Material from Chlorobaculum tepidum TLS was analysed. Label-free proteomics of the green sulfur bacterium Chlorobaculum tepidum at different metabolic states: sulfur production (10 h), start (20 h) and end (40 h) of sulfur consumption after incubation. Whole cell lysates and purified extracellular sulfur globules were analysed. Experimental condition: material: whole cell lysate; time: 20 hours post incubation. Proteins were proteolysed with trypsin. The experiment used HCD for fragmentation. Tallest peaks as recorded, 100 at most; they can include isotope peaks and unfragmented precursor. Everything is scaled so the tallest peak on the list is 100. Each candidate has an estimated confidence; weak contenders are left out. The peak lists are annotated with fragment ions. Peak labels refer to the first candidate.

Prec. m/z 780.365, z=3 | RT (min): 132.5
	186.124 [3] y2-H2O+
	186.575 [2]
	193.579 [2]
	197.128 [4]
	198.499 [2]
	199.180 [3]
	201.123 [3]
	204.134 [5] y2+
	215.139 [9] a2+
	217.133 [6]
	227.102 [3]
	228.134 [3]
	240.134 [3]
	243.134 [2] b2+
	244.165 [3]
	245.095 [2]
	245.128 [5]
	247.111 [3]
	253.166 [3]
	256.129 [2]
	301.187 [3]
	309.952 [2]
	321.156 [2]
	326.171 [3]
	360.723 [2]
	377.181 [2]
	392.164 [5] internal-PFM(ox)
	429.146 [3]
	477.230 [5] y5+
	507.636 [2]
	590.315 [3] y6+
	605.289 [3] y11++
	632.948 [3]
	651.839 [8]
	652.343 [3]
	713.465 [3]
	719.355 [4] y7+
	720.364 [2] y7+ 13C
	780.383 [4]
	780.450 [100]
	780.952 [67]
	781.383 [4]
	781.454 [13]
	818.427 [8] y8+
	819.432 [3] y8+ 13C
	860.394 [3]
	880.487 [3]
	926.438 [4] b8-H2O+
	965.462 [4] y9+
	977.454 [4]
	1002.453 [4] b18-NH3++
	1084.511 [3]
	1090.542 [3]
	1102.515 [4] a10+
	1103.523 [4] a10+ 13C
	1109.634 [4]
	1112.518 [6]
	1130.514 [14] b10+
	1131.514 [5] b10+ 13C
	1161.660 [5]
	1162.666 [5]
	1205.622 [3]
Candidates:
#1 EIGFREPDGEPFM(ox)VELTGDGK: 0.90
PTMs: oxidation on M13 | Molecular formula: C102H155N25O36S | Cleavages seen: 8 of 20 | Taxon: Chlorobaculum tepidum